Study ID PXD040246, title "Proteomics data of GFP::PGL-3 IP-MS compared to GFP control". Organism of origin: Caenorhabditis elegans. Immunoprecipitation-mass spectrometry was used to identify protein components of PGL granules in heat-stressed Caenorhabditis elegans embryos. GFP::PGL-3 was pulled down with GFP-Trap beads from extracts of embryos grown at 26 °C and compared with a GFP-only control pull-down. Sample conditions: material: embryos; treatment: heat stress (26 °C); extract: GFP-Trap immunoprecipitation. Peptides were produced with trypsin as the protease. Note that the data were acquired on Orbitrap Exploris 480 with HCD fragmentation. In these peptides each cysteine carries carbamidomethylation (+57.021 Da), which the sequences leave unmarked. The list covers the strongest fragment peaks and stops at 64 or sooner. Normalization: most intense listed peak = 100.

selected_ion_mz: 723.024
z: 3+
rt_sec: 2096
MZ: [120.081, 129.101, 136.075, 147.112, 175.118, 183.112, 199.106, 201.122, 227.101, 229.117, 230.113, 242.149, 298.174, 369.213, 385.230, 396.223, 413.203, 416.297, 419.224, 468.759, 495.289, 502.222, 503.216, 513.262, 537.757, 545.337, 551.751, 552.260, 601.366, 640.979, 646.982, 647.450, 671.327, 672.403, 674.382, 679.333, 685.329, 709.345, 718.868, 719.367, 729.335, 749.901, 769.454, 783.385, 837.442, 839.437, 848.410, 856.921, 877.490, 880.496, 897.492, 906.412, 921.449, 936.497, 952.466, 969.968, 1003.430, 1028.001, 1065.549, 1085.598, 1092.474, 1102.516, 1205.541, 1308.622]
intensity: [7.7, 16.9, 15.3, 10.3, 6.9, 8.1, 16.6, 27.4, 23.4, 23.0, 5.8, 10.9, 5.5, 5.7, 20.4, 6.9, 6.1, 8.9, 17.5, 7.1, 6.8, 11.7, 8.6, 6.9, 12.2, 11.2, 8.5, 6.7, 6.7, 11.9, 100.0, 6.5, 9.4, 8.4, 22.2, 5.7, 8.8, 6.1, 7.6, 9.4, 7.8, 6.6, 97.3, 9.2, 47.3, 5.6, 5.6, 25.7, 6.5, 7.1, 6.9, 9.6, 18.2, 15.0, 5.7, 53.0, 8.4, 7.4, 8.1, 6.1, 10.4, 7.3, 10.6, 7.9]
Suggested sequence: LDPEFEKNEEVYEEIRK (confidence 99%)
Molecular formula: C96H147N23O34
Backbone bonds with an ion: 14 of 16
Protein's organism: Caenorhabditis elegans
Residues whose order the peaks leave open: N8-E9, I15-R16
Assignments:
m/z 120.081: imm(F)
m/z 129.101: y1-H2O+
m/z 136.075: imm(Y)
m/z 147.112: y1+
m/z 199.106: int. PE-CO
m/z 201.122: a2+
m/z 227.101: int. PE
m/z 229.117: b2+
m/z 298.174: a3+
m/z 416.297: y3+
m/z 419.224: y6++
m/z 468.759: y7++
m/z 545.337: y4+
m/z 551.751: b9++
m/z 646.982: y15+++
m/z 674.382: y5+
m/z 685.329: y16+++
m/z 718.868: y11++
m/z 719.367: y11++ isotope
m/z 783.385: y12++
m/z 837.442: y6+
m/z 848.410: y13-NH3++
m/z 856.921: y13++
m/z 921.449: y14++
m/z 936.497: y7+
m/z 969.968: y15++
m/z 1065.549: y8+
m/z 1102.516: b9+
m/z 1308.622: y10+